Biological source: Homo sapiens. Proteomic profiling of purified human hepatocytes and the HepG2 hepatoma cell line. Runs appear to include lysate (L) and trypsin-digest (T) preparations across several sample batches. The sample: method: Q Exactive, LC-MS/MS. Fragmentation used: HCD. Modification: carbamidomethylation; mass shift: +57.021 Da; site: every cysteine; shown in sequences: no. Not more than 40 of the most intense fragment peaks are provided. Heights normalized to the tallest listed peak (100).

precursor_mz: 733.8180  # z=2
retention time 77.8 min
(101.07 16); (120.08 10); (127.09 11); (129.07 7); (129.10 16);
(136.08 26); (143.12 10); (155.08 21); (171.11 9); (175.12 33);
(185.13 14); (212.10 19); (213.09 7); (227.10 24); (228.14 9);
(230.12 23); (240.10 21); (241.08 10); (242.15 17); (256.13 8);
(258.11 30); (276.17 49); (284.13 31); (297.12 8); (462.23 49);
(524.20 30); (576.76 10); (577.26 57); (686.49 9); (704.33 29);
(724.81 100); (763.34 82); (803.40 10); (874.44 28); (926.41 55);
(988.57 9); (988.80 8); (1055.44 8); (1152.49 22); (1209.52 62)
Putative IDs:
1) QEGPEYWDGETR (0.99)
Theoretical neutral mass: 1465.6110 Da | Error: +7.1 ppm | Residues the ladder does not order: Q1-E2, G9-E10
Matched peaks: 101.07 is a1; 127.09 is int. GP-CO; 136.08 is imm. Y; 155.08 is int. GP; 175.12 is y1; 227.10 is int. PE; 230.12 is a2; 240.10 is b2-H2O; 241.08 is b2-NH3; 258.11 is b2; 276.17 is y2; 284.13 is int. EGP; 297.12 is b3-H2O; 462.23 is y4; 524.20 is b5-NH3; 576.76 is y9^2; 577.26 is y5; 724.81 is p-H2O^2; 763.34 is y6; 926.41 is y7; 1055.44 is y8; 1152.49 is y9; 1209.52 is y10